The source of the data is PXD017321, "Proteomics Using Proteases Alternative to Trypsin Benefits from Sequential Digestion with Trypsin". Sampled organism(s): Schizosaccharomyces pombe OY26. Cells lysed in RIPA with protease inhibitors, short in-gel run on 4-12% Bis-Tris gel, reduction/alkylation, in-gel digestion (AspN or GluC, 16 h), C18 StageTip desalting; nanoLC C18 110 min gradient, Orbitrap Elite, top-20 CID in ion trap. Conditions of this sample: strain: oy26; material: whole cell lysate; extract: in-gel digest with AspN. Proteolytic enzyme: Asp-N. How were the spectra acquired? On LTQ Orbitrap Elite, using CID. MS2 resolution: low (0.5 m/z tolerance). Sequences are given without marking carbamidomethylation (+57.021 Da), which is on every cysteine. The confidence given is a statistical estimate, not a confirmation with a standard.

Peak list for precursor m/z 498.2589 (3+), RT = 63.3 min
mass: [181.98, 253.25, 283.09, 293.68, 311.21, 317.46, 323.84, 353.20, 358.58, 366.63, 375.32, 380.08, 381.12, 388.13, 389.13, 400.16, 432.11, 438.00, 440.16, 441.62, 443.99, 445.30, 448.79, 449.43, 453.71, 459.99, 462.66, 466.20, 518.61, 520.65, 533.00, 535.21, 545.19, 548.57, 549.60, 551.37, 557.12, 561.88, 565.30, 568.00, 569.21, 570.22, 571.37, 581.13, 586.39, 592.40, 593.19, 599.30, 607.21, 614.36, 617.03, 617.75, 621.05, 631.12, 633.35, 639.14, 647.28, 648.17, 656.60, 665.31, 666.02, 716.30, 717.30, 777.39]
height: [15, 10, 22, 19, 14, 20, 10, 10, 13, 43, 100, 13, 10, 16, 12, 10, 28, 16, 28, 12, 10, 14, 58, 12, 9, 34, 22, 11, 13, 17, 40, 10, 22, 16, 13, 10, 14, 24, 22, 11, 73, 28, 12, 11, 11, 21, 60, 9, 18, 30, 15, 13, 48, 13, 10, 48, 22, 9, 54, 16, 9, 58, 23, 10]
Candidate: DRKTIYFGMKAY
Posterior probability: 99%
Lower-ranked matches: none found
Chemical formula: C69H105N17O18S
Theoretical neutral mass: 1491.7544 Da
Mass error: +0.3 ppm
Share of listed intensity explained: 32%
Bond coverage: 7 of 11
Taxon: Schizosaccharomyces pombe
Peaks accounted for: y1 181.98; y2 253.25; y5 569.21; y6 716.30; y6^2 358.58; y7^2 440.16; y11^3 459.99; b3 400.16; b5 614.36; b6 777.39; b7^2 462.66; b10^2 621.05; b11^2 656.60; y5+i 570.22; y6+i 717.30